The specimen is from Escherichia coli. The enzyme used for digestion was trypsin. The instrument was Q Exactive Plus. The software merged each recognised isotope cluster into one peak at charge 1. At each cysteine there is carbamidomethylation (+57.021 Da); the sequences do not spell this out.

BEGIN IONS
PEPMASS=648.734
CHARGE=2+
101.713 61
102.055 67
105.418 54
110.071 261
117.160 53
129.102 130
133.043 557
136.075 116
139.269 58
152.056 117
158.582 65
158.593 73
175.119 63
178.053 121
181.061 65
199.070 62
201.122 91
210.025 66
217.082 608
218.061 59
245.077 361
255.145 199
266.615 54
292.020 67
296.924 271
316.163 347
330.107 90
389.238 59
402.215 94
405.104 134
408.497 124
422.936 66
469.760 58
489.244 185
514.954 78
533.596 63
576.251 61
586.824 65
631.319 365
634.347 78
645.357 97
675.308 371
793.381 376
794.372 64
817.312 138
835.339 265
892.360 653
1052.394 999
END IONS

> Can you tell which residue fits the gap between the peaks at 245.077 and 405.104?
The residue matching the gap of 160.027 is cysteine (C) with carbamidomethylation, residue mass 160.031.

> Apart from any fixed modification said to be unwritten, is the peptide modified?
Nope.

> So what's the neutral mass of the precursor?
It is 1295.453 Da, since (m/z − 1.00728) × 2 gives that value.

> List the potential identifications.
DECGCGESFHV
How sure: near certain
Close rivals: none

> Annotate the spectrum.
102.055 (E immonium); 110.071 (H immonium); 133.043 (C(cam) immonium); 217.082 (a(2)); 218.061 (CG internal); 245.077 (b(2)); 255.145 (y(2)); 402.215 (y(3)); 405.104 (b(3)); 489.244 (y(4)); 675.308 (y(6)); 835.339 (y(7)); 892.360 (y(8)); 1052.394 (y(9))

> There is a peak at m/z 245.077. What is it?
That's b(2) at m/z 245.077, in other words the first 2 residues (DE), charge 1+.

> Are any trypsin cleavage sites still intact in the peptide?
The peptide contains none.